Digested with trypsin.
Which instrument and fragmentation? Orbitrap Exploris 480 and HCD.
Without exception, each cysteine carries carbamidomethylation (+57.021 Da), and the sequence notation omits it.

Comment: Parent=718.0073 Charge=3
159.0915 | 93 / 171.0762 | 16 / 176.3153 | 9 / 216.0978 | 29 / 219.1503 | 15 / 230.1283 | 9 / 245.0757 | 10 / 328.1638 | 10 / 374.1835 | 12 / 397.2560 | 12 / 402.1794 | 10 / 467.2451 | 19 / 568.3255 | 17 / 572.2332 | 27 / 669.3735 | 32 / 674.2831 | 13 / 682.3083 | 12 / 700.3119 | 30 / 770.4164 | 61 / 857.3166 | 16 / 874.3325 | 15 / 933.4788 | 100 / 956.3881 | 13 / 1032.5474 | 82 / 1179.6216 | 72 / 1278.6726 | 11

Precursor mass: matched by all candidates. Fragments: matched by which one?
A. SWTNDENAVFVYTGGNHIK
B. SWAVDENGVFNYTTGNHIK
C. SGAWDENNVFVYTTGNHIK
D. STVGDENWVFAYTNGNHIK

Selected: C, SGAWDENNVFVYTTGNHIK. Ion matches (b and y): 2 for A, 6 for B, 12 for C and 2 for D.

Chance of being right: 0.99
Peak identities:
* 397.2560 = y3 +HIK
* 568.3255 = y5 +GN
* 669.3735 = y6 +T
* 770.4164 = y7 +T
* 933.4788 = y8 +Y
* 467.2451 = y8++
* 1032.5474 = y9 +V
* 1179.6216 = y10 +F
* 1278.6726 = y11 +V
* 216.0978 = b3 +SGA
* 402.1794 = b4 +W
* 874.3325 = b8
* 857.3166 = b8-NH3
* 956.3881 = b9-NH3
* 374.1835 = a4
* 245.0757 = int. DE
* 328.1638 = int. NNV
* 159.0915 = imm W